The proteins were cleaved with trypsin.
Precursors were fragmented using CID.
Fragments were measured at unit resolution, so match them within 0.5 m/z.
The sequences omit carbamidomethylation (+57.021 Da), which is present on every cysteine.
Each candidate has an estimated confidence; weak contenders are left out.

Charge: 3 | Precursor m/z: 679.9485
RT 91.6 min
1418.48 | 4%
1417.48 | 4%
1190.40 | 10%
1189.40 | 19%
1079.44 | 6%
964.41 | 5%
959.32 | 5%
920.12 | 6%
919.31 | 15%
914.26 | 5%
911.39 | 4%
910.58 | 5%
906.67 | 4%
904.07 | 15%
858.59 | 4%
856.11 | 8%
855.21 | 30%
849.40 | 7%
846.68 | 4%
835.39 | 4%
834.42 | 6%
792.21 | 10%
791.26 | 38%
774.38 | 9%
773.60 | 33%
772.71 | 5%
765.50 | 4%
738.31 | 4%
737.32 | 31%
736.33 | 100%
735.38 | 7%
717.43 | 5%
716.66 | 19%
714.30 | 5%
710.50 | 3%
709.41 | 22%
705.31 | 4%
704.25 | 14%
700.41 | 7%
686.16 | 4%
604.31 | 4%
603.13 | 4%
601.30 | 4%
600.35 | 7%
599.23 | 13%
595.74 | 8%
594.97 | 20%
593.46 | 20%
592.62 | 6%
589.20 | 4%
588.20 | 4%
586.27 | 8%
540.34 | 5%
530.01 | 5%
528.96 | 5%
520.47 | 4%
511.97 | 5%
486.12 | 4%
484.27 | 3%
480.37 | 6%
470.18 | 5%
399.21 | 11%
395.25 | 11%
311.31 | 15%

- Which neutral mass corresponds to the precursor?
  Neutral mass = 3 × (m/z − 1.00728) = 2036.824 Da.

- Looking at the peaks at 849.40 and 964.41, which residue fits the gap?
  The separation is 115.01, consistent with aspartate (D) at residue mass 115.03.

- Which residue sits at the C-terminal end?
  Arginine [R].

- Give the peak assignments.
  y3 +YGR = 395.25, y5^2 +PE = 311.31, y6 +D = 736.33, y7 +I = 849.40, y8 +D = 964.41, y9 +D = 1079.44, y9^2 = 540.34, b4 = 470.18, b6 +SF = 704.25, b7 +S = 791.26, b9 +PA = 959.32, b9^2 = 480.37, b11 +DD = 1189.40, b11^2 = 594.97, b13 +ID = 1417.48, b13^2 = 709.41, b16^2 +PEY = 904.07, y5-17 = 604.31, b6-18 = 686.16, b6+i = 705.31, y6+i = 737.32, b7+i = 792.21, b11+i = 1190.40, b13+i = 1418.48

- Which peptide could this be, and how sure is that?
  HDCGSFSPADDIDPEYGR
Match confidence: 0.99

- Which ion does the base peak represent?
  The m/z 736.33 peak is y6, meaning the last 6 residues (DPEYGR), charge 1+.

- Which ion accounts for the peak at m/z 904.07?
  mz=904.07; ion=b16^2; description=the first 16 residues (HDCGSFSPADDIDPEY), charge 2+